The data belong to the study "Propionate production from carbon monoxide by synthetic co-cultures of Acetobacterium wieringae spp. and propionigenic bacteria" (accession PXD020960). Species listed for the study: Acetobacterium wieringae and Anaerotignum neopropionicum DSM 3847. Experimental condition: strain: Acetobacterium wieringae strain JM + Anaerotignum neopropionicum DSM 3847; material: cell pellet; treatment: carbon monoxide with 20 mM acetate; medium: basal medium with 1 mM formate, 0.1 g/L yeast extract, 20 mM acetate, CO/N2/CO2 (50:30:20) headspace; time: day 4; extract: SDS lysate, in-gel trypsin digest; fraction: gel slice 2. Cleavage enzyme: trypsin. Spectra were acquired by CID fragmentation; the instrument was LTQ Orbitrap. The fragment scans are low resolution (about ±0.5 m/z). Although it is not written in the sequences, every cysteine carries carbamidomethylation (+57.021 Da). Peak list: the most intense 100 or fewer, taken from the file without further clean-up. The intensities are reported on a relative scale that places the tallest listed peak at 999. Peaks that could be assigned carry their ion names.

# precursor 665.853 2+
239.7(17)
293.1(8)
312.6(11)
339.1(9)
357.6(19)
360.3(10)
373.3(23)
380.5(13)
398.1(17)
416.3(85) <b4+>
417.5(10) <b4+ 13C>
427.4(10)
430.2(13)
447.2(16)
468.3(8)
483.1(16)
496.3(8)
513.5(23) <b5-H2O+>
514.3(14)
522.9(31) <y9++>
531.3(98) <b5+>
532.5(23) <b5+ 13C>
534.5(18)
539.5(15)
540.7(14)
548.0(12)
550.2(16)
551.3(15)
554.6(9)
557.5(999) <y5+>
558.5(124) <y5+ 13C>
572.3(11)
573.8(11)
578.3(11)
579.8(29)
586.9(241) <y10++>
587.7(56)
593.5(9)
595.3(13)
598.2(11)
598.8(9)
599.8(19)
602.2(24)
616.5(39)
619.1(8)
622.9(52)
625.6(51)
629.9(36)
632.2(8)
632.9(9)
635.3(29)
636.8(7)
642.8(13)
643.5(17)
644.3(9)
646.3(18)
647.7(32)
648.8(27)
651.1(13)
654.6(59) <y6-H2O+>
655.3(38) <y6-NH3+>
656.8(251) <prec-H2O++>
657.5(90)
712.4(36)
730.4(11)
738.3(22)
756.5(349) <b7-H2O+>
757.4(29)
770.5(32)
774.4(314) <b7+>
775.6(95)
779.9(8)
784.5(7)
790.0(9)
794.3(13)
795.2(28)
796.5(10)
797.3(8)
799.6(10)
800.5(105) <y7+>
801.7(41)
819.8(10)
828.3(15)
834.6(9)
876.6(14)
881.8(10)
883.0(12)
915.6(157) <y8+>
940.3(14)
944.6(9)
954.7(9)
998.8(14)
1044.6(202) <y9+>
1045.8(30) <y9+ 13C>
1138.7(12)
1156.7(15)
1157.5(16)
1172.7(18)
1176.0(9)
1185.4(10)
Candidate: SAKEDKDPTLAR - firm
Share of listed intensity explained: 67%; Backbone bonds with an ion: 5 of 11; Protein: D-lactate dehydrogenase (ldhA, A0A136WBX3); Position in protein: 269-280